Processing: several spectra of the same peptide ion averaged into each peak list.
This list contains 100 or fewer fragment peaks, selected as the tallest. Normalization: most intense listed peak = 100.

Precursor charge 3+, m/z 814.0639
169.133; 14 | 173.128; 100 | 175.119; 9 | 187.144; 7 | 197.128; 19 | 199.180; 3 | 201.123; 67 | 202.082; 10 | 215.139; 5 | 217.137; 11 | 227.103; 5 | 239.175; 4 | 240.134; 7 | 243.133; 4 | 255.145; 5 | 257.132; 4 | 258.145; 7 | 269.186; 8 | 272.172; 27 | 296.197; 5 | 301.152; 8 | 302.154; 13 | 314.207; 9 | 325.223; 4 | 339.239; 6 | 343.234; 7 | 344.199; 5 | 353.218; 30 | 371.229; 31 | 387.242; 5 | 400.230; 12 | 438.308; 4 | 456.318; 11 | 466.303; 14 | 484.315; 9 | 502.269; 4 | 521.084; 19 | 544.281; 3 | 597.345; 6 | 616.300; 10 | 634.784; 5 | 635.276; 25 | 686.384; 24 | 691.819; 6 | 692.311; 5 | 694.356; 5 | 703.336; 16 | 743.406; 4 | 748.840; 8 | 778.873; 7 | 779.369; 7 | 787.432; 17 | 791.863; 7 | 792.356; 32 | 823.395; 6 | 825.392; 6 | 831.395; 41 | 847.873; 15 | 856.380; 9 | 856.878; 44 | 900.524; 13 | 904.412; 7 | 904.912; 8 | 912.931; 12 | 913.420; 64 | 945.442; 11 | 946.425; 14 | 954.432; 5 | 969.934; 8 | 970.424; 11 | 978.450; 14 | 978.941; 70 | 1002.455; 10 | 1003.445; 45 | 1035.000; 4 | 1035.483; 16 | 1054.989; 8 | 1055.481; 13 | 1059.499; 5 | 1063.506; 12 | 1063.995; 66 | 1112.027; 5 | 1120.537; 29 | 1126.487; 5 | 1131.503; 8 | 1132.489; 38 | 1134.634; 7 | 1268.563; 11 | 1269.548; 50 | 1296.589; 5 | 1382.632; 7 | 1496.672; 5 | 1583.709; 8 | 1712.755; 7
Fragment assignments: 175.119 (y1) | 272.172 (y2) | 400.230 (y3) | 616.300 (y5) | 703.336 (y6) | 831.395 (y7) | 946.425 (y8) | 1003.445 (y9) | 1132.489 (y10) | 1269.548 (y11) | 635.276 (y11^2) | 1382.632 (y12) | 691.819 (y12^2) | 1496.672 (y13) | 748.840 (y13^2) | 1583.709 (y14) | 792.356 (y14^2) | 1712.755 (y15) | 856.878 (y15^2) | 913.420 (y16^2) | 978.941 (y17^2) | 1035.483 (y18^2) | 1063.995 (y19^2) | 1120.537 (y20^2) | 201.123 (b2) | 314.207 (b3) | 371.229 (b4) | 484.315 (b5) | 255.145 (y2-NH3) | 847.873 (y15-H2O^2) | 904.912 (y16-NH3^2) | 969.934 (y17-H2O^2) | 970.424 (y17-NH3^2) | 1054.989 (y19-H2O^2) | 1055.481 (y19-NH3^2) | 1112.027 (y20-NH3^2) | 296.197 (b3-H2O) | 353.218 (b4-H2O) | 466.303 (b5-H2O) | 597.345 (b6-H2O) | 173.128 (a2) | 343.234 (a4) | 456.318 (a5) | 202.082 (internal SN) | 215.139 (internal IE-CO) | 243.133 (internal IE) | 302.154 (internal GLM) | 692.311 (y12^2 isotope)
Best candidate: SIIGLMIESNIHEGN(+0.98)QSSEQPR, probability 0.99
Modifications: deamidation on N15; Molecular formula: C101H166N30O38S; Intensity explained: 74%; Protein match: Phospho-2-dehydro-3-deoxyheptonate aldolase, Tyr-sensitive (aroF, P00888); Residues: 296-317; Residues the ladder does not order: S1-I2, S18-E19

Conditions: Sample origin: Escherichia coli. Frag. method: HCD.